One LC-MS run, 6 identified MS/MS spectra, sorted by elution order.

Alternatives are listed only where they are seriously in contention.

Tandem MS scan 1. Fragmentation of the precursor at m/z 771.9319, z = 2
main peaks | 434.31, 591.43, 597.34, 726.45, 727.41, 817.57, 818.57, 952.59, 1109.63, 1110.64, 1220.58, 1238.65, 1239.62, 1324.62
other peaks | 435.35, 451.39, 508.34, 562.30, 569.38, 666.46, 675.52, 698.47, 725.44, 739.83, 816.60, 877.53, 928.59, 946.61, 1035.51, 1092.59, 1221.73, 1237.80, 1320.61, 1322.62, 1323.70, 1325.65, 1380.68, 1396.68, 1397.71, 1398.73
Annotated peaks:
  451.39 y1+
  666.46 y3+
  1109.63 y8+
  434.31 b1+
  562.30 b3+
  675.52 b4+
  877.53 b6+
  1035.51 y7-NH3+
  435.35 b1+ M+1
  1110.64 y8+ M+1
First choice: (+304.21)-EGAISDNTK(+304.21)
Estimated confidence: strong, 90%
Mods: an iTRAQ 8-plex tag on the N-terminus and an iTRAQ 8-plex tag on K9 | Bond coverage: 5 of 8 | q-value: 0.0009 | Order taken from the database: G2-A3, S5-D6, N7-T8

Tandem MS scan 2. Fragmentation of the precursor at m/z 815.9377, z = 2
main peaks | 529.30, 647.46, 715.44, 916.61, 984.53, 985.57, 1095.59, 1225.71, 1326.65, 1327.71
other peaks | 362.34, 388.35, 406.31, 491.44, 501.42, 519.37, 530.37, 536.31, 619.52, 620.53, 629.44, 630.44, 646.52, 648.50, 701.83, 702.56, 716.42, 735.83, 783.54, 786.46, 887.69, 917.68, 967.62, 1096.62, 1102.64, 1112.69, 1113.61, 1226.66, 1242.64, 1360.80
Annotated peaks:
  529.30 y5+
  715.44 y7+
  984.53 y10+
  1112.69 y11+
  1225.71 y12+
  406.31 b1+
  519.37 b2+
  647.46 b3+
  916.61 b6+
  1102.64 b8+
  967.62 y10-NH3+
  1095.59 y11-NH3+
  501.42 b2-H2O+
  629.44 b3-H2O+
  783.54 b5-H2O+
  1242.64 b10-H2O+
  491.44 a2+
  619.52 a3+
  530.37 y5+ M+1
  648.50 b3+ M+1
  716.42 y7+ M+1
  917.68 b6+ M+1
  985.57 y10+ M+1
  1096.62 y11-NH3+ M+1
  1113.61 y11+ M+1
  1226.66 y12+ M+1
First choice: (+304.21)-TLQPGDGEASVPR
Estimated confidence: very strong, 99%
Mods: an iTRAQ 8-plex tag on the N-terminus | Bond coverage: 5 of 12 | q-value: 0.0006 | Order taken from the database: P4-D6, G7-E8, A9-R13

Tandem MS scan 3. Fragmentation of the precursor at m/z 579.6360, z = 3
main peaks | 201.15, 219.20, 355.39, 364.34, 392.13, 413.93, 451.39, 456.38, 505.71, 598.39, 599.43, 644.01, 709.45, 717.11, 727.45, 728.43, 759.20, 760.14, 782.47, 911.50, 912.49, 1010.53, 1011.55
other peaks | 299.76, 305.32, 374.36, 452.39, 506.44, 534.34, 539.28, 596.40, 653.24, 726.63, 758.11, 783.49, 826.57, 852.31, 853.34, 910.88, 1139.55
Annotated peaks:
  451.39 y1+
  598.39 y2+
  299.76 y2++
  727.45 y3+
  826.57 y4+
  413.93 y4++
  539.28 b2+
  596.40 b3+
  782.47 b5+
  911.50 b6+
  456.38 b6++
  1010.53 b7+
  505.71 b7++
  1139.55 b8+
  644.01 b9++
  709.45 y3-H2O+
  364.34 a1+ or y3++
  392.13 b5++ or b1+
  452.39 y1+ M+1
  599.43 y2+ M+1
  728.43 y3+ M+1
  783.49 b5+ M+1
  912.49 b6+ M+1
  1011.55 b7+ M+1
First choice: (+304.21)-SFGGEEVEM(+15.99)K(+304.21)
Estimated confidence: very strong, 99%
Mods: an iTRAQ 8-plex tag on the N-terminus, oxidation on M9 and an iTRAQ 8-plex tag on K10 | Bond coverage: 7 of 9 | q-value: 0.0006 | Order taken from the database: S1-F2, G4-E5

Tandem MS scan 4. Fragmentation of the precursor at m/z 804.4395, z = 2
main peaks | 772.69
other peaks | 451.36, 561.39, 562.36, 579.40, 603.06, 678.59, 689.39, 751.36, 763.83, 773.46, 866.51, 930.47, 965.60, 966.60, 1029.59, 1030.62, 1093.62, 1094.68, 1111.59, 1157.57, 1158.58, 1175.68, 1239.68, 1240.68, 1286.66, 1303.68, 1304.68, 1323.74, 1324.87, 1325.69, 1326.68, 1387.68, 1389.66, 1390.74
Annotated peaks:
  451.36 y1+
  579.40 y2+
  678.59 y3+
  603.06 y7++
  930.47 b7+
  1029.59 b8+
  1157.57 b9+
  561.39 y2-H2O+
  562.36 y2-NH3+
  1158.58 b9+ M+1
First choice: (+42.01)-M(+15.99)VDREQLVQK(+304.21)
Estimated confidence: strong, 90%
Mods: acetylation on the N-terminus, oxidation on M1 and an iTRAQ 8-plex tag on K10 | Bond coverage: 4 of 9 | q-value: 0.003 | Order taken from the database: M1-D3, R4-L7

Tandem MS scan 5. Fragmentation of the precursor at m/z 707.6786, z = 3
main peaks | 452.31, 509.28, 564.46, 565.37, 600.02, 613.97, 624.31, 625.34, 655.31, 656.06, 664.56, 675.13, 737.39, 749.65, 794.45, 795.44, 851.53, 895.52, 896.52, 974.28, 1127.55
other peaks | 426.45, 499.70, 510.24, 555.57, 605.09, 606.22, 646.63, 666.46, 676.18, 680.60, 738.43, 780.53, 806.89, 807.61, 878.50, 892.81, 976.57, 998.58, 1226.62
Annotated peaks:
  509.28 y4+
  624.31 y5+
  737.39 y6+
  794.45 y7+
  895.52 y8+
  666.46 b3+
  780.53 b4+
  851.53 b5+
  426.45 b5++
  998.58 b6+
  1127.55 b7+
  564.46 b7++
  1226.62 b8+
  613.97 b8++
  664.56 b9++
  749.65 b11++
  806.89 b12++
  892.81 b14++
  974.28 b15++
  655.31 b9-H2O++
  452.31 b1+ or y3+
  510.24 y4+ M+1
  625.34 y5+ M+1
  738.43 y6+ M+1
  795.44 y7+ M+1
  896.52 y8+ M+1
First choice: (+304.21)-M(+15.99)LTNAM(+15.99)EVTGLDGNYR
Estimated confidence: very strong, 99%
Mods: an iTRAQ 8-plex tag on the N-terminus, oxidation on M1 and oxidation on M6 | Bond coverage: 12 of 15 | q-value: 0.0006 | Order taken from the database: M1-T3, G13-N14

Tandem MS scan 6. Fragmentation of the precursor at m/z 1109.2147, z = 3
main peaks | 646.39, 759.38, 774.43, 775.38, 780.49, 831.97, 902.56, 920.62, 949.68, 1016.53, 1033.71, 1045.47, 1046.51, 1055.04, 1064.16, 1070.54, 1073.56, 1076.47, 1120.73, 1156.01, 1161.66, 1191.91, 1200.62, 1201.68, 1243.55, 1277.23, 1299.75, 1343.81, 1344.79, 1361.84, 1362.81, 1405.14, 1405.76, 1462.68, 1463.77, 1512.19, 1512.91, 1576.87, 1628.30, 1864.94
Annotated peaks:
  646.39 y5+
  774.43 y7+
  1016.53 y9+
  1200.62 y11+
  1299.75 y12+
  831.97 y15++
  920.62 b5+
  1033.71 b6+
  1161.66 b7+
  1361.84 b9+
  949.68 b15++
  1156.01 b19++
  1405.14 b24++
  1512.19 b26++
  1070.54 y10-NH3+
  1343.81 b9-H2O+
  902.56 y8+ or b5-H2O+
  1201.68 y11+ M+1
  1362.81 b9+ M+1
First choice: (+304.21)-SYFAFLQTVTGSGM(+15.99)SEVIANQGAENVER
Estimated confidence: strong, 90%
Mods: an iTRAQ 8-plex tag on the N-terminus and oxidation on M14 | Bond coverage: 13 of 27 | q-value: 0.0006 | Order taken from the database: S1-F5, T8-V9, T10-G13, M14-S15, I18-A19, N20-Q21, G22-A23, N25-V26, E27-R28

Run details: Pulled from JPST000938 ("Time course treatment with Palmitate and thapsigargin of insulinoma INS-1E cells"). Derived from Rattus rattus. Rat INS-1E insulinoma cells were treated with palmitate or thapsigargin over a time course (0, 4, 16, 24 h) in biological duplicate, each set labelled with iTRAQ 8-plex. The study maps the beta-cell proteome response to lipotoxicity and ER stress. For digestion, trypsin was used. Spectra were recorded on LTQ Orbitrap Velos using CID fragmentation. MS2 resolution: low (0.5 m/z tolerance).